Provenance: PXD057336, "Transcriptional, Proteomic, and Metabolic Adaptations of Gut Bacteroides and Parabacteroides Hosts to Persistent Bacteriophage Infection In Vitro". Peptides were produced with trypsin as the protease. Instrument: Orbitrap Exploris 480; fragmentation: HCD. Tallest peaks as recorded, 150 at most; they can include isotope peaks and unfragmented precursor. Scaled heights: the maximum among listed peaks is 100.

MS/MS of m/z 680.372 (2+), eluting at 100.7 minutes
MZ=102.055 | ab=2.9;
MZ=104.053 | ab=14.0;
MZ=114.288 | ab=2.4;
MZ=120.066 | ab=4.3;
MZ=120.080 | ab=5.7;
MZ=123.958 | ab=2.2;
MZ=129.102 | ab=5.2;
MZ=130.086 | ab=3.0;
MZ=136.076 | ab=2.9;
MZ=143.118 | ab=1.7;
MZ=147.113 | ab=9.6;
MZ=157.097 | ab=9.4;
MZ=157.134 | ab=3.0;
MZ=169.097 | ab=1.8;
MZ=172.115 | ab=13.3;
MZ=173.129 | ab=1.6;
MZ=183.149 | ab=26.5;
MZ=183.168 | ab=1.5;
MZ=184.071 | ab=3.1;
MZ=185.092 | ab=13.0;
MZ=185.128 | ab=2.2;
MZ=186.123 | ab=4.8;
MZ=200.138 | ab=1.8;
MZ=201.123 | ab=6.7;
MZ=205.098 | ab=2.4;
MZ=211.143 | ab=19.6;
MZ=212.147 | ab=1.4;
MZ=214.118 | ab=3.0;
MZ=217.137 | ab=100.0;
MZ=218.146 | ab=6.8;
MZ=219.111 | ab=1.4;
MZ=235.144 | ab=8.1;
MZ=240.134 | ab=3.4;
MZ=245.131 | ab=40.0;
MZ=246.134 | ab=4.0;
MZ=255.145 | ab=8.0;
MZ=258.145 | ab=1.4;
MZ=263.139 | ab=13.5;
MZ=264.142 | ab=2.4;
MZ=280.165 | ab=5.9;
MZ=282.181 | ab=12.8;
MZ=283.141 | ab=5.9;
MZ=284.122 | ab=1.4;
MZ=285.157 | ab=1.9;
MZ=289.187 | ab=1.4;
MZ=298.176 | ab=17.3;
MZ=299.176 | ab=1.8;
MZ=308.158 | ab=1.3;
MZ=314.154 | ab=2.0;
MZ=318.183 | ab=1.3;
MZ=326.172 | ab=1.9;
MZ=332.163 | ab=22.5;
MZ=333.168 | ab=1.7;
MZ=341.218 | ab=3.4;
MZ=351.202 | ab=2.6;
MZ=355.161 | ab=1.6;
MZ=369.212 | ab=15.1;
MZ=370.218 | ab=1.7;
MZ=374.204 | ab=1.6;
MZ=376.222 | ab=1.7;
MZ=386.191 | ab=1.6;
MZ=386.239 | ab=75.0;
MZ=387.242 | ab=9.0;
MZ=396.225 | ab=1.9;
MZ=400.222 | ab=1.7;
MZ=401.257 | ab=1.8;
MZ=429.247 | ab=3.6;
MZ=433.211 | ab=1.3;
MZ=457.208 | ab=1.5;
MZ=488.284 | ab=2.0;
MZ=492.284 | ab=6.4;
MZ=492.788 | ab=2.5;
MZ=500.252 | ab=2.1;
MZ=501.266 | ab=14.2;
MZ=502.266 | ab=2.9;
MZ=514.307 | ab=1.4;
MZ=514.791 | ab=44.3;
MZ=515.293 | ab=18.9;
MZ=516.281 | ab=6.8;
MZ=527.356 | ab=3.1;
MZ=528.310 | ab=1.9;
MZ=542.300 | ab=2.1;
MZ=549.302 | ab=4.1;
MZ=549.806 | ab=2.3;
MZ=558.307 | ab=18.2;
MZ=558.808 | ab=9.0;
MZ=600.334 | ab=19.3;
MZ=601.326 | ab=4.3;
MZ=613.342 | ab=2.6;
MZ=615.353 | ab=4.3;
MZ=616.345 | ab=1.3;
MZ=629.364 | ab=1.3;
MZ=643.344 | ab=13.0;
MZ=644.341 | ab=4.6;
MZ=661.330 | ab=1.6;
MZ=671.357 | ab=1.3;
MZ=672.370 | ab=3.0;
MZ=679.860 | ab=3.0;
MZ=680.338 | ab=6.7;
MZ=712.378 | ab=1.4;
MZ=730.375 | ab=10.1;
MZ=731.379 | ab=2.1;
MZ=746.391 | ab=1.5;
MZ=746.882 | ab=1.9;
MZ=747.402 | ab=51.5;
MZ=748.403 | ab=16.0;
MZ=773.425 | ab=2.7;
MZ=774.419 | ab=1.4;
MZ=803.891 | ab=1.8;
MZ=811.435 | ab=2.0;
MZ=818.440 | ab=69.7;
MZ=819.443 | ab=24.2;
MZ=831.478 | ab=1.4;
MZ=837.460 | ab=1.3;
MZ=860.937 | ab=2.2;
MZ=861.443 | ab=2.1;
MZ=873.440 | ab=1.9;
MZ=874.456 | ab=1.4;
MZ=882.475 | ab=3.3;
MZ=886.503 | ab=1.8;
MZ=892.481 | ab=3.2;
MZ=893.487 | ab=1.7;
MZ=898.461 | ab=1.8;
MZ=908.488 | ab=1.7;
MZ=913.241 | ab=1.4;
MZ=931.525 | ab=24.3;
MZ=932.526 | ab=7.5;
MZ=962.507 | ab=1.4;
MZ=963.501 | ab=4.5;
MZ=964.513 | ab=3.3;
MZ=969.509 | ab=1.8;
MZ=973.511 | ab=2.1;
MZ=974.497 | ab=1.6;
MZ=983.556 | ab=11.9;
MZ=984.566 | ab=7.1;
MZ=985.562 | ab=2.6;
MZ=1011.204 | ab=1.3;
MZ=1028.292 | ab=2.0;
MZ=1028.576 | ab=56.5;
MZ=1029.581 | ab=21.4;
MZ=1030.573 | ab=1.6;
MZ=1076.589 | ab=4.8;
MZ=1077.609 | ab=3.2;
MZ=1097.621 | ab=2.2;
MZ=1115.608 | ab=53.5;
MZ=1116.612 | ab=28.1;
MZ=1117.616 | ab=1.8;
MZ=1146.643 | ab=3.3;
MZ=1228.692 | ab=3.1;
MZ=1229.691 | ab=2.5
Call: MISPLAFVDPAAK (prob. 0.99)
Calculated mass: 1358.7268 Da
Backbone bonds with an ion: 11 of 12
Residues whose order the peaks leave open: none
Fragment annotation: 147.113 y1, 289.187 y3, 386.239 y4, 501.266 y5, 600.334 y6, 747.402 y7, 374.204 y7 2+, 818.440 y8, 931.525 y9, 1028.576 y10, 514.791 y10 2+, 1115.608 y11, 558.307 y11 2+, 1228.692 y12, 245.131 b2, 332.163 b3, 542.300 b5, 613.342 b6, 974.497 b9, 129.102 y1-H2O, 130.086 y1-NH3, 200.138 y2-H2O, 201.123 y2-NH3, 369.212 y4-NH3, 730.375 y7-NH3, 549.302 y11-H2O 2+, 314.154 b3-H2O, 217.137 a2, 514.307 a5, 157.097 int. SP-CO, 157.134 int. LA-CO, 169.097 int. PA, 183.149 int. PL-CO, 185.092 int. SP, 185.128 int. LA, 211.143 int. PL, 219.111 int. AF, 240.134 int. PAA, 280.165 int. ISP-H2O, 282.181 int. PLA, 284.122 int. DPA, 298.176 int. ISP, 318.183 int. AFV, 355.161 int. DPAA, 429.247 int. PLAF, 643.344 int. PLAFVD, 104.053 imm(M), 120.080 imm(F), 212.147 int. PL isotope, 246.134 b2 isotope, 299.176 int. ISP isotope, 333.168 b3 isotope, 370.218 y4-NH3 isotope, 387.242 y4 isotope, 502.266 y5 isotope, 515.293 y10 2+ isotope, 549.806 y11-H2O 2+ isotope, 558.808 y11 2+ isotope, 731.379 y7-NH3 isotope, 748.403 y7 isotope, 819.443 y8 isotope, 932.526 y9 isotope, 1029.581 y10 isotope, 1116.612 y11 isotope, 1117.616 y11 2nd isotope, 1229.691 y12 isotope